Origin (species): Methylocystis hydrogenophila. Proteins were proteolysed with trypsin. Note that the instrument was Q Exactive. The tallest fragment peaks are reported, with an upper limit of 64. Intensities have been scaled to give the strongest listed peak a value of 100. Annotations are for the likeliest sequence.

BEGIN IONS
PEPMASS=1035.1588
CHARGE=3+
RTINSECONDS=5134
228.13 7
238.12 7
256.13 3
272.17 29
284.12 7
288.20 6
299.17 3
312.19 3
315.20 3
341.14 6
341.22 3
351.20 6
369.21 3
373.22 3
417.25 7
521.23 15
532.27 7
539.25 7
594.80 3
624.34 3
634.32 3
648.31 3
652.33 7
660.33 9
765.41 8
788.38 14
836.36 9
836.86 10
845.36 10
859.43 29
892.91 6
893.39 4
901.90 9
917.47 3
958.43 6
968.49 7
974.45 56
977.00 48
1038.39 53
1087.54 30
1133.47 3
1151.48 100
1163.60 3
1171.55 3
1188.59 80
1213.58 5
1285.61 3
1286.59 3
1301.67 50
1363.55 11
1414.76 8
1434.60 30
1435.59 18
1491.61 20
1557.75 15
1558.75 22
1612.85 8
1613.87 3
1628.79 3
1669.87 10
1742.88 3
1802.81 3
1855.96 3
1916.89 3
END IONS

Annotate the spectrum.
288.20 → y2
417.25 → y3
532.27 → y4
660.33 → y5
788.38 → y6
859.43 → y7
974.45 → y8
1087.54 → y9
1188.59 → y10
594.80 → y10++
1301.67 → y11
1414.76 → y12
1612.85 → y14
1669.87 → y15
1855.96 → y17
977.00 → y18++
648.31 → b5
1038.39 → b8
1151.48 → b9
1363.55 → b11
1434.60 → b12
1491.61 → b13
845.36 → b15++
1802.81 → b16
901.90 → b16++
958.43 → b17++
1286.59 → b23++
1171.55 → y10-NH3
968.49 → y18-NH3++
1133.47 → b9-H2O
836.36 → b15-H2O++
836.86 → b15-NH3++
892.91 → b16-H2O++
893.39 → b16-NH3++
1213.58 → b22-H2O++
238.12 → int(GPT-H2O)
256.13 → int(GPT)
284.12 → int(PDA)
312.19 → int(PTI)
341.14 → int(PDAG)
369.21 → int(GPTI)
539.25 → int(PDAGPT)

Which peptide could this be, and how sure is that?
SREQFC(cam)DDIPDAGPTIITLDAQQDELR, 0.99

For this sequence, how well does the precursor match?
The calculated value is m/z 1035.1594, and the resulting error is -0.6 ppm.

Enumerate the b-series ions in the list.
b5, b8, b9, b11, b12, b13, b15, b16, b17 and b23.

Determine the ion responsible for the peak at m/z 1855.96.
m/z 1855.96 is assigned as y17, that is, the last 17 residues (DAGPTIITLDAQQDELR), charge 1+.

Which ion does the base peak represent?
The ion at m/z 1151.48 is b9, corresponding to the first 9 residues (SREQFCDDI), charge 1+.